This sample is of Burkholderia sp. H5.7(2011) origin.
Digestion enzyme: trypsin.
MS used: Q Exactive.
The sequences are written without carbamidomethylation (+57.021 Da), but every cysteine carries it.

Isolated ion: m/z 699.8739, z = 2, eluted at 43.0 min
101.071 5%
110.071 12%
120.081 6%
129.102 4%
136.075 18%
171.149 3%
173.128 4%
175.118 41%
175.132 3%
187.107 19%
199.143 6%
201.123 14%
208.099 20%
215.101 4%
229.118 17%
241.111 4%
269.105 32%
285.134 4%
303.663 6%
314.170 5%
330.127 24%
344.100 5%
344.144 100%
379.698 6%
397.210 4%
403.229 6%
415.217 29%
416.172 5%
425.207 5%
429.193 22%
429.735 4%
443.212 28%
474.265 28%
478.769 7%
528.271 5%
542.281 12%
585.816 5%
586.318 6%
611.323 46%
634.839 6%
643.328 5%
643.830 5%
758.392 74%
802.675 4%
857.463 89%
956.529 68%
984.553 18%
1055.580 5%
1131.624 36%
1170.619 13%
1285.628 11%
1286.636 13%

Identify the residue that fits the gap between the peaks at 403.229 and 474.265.
Observed difference: 71.036. Matching residue: alanine (A). Residue mass: 71.037.

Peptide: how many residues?
The peptide is 12 residues long.

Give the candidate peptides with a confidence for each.
IDDVVVFHALDR (99%)

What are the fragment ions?
immonium H at 110.071, immonium F at 120.081, int(VV-28) at 171.149, y1 at 175.118, int(DV-28) at 187.107, int(VV) at 199.143, a2 at 201.123, int(DV) at 215.101, b2 at 229.118, int(FH) at 285.134, int(DVV) at 314.170, int(DDV) at 330.127, b3 at 344.144, y6^2 at 379.698, y3 at 403.229, a4 at 415.217, b4 at 443.212, y4 at 474.265, y8^2 at 478.769, b5 at 542.281, y10^2 at 585.816, y10^2+i at 586.318, y5 at 611.323, y11^2 at 643.328, y11^2+i at 643.830, y6 at 758.392, y7 at 857.463, y8 at 956.529, y10 at 1170.619

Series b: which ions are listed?
b2, b3, b4 and b5.

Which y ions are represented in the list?
y1, y3, y4, y5, y6, y7, y8, y10 and y11.